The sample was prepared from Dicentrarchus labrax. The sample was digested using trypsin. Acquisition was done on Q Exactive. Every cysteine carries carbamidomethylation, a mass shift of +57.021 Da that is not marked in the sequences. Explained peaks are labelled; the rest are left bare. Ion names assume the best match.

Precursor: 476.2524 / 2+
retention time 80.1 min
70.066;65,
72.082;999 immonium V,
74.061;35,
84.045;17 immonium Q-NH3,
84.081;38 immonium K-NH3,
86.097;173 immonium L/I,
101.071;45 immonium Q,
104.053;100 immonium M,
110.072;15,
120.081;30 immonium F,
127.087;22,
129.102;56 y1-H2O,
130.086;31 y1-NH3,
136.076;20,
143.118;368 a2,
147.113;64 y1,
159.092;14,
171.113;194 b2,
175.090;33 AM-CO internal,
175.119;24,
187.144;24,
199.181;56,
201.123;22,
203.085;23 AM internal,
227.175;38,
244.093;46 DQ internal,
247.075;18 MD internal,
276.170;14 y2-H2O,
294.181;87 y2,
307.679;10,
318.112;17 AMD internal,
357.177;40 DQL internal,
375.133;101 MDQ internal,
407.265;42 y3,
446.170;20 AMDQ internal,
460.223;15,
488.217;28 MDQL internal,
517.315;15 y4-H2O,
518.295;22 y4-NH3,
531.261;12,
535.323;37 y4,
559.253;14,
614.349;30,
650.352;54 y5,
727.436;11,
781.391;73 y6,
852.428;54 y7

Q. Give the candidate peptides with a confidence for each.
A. VAMDQLFK, very strong

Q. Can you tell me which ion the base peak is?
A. The ion immonium V accounts for m/z 72.082: the immonium ion of valine.